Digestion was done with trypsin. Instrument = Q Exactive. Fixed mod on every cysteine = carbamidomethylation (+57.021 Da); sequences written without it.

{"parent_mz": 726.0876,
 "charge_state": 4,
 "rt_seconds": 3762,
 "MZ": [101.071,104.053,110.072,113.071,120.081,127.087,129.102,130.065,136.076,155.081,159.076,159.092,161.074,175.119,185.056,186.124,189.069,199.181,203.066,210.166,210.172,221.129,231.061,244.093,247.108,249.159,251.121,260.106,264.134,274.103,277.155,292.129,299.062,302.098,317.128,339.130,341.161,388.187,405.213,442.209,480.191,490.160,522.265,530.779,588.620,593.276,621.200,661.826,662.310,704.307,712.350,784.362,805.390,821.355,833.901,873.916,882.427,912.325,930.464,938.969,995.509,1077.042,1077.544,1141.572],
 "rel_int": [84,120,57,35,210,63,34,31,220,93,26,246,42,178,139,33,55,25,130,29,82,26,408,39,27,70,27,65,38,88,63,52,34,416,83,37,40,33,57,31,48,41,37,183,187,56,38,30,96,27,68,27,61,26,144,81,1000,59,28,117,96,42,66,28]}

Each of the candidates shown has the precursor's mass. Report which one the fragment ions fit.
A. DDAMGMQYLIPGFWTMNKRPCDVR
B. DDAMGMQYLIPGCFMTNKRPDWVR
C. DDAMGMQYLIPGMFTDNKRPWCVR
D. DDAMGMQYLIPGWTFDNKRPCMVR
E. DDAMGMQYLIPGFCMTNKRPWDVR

Option D: DDAMGMQYLIPGWTFDNKRPCMVR.

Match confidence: very strong
Peaks accounted for: 101.071 [Imm-Q] | 104.053 [Imm-M] | 120.081 [Imm-F] | 127.087 [PG-CO internal] | 136.076 [Imm-Y] | 155.081 [PG internal] | 159.092 [Imm-W] | 161.074 [MG-CO internal] | 175.119 [y1] | 189.069 [MG internal] | 203.066 [a2] | 231.061 [b2] | 249.159 [YL-CO internal] | 260.106 [MQ internal] | 264.134 [QY-CO internal] | 274.103 [a3] | 277.155 [YL internal] | 292.129 [QY internal] | 302.098 [b3] | 317.128 [GMQ internal] | 341.161 [PGW internal] | 405.213 [QYL internal] | 442.209 [PGWT internal] | 480.191 [GMQY internal] | 490.160 [b5] | 522.265 [y8-NH3++] | 530.779 [y8++] | 588.620 [y14+++] | 621.200 [b6] | 661.826 [y10++] | 662.310 [y5] | 704.307 [PGWTFD internal] | 712.350 [y11++] | 805.390 [y12++] | 833.901 [y13++] | 873.916 [y14-NH3++] | 882.427 [y14++] | 912.325 [b8] | 930.464 [y15-NH3++] | 938.969 [y15++] | 995.509 [y16++] | 1077.042 [y17++] | 1077.544 [y17++ isotope]